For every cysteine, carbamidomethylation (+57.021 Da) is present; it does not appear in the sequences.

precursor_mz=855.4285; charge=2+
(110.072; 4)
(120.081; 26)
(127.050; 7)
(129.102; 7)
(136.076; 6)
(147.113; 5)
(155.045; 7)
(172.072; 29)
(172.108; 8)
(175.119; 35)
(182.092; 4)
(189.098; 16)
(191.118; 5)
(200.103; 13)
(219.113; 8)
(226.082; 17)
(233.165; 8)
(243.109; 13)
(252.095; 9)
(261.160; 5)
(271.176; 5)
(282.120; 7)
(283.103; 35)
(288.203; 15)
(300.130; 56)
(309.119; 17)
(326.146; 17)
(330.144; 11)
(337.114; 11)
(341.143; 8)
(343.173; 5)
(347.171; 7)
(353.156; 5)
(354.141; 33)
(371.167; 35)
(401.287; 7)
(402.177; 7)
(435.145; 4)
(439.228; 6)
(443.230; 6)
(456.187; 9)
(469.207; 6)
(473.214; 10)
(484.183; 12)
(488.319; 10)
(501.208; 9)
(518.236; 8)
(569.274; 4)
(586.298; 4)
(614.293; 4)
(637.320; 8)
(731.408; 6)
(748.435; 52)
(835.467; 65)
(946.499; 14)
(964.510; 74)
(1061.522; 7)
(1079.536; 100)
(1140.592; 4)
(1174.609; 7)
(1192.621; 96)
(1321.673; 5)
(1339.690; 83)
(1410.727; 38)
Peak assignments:
- 175.119: y1
- 288.203: y2
- 401.287: y3
- 488.319: y4
- 748.435: y6
- 835.467: y7
- 964.510: y8
- 1079.536: y9
- 1192.621: y10
- 1339.690: y11
- 1410.727: y12
- 172.072: b2
- 300.130: b3
- 371.167: b4
- 518.236: b5
- 271.176: y2-NH3
- 731.408: y6-NH3
- 946.499: y8-H2O
- 1061.522: y9-H2O
- 1174.609: y10-H2O
- 1321.673: y11-H2O
- 155.045: b2-NH3
- 282.120: b3-H2O
- 283.103: b3-NH3
- 353.156: b4-H2O
- 354.141: b4-NH3
- 501.208: b5-NH3
- 614.293: b6-NH3
- 343.173: a4
- 172.108: QA-CO internal
- 191.118: AF-CO internal
- 200.103: QA internal
- 219.113: AF internal
- 233.165: FL-CO internal
- 243.109: NQ internal
- 261.160: FL internal
- 347.171: QAF internal
- 120.081: Imm-F
- 136.076: Imm-Y
Match: GNQAFLDESPYSIIR
How sure: 99%
Modifications: none
Chemical formula: C76H116N20O25
Calculated mass: 1708.8420 Da
Precursor mass error: +0.2 ppm
Share of listed intensity explained: 82%
Bonds covered: 12 of 14

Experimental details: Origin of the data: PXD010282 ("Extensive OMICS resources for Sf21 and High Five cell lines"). Species in the dataset: Spodoptera frugiperda and Trichoplusia ni. Recorded for this sample: strain: Sf21; material: cells; extract: tryptic peptides, high pH reversed-phase prefractionated; method: MaxQuant Andromeda peak list, HCD FTMS. The proteins had been digested by trypsin. Peaks come from MaxQuant's processed lists, in which most multiply charged fragments are given as 1+.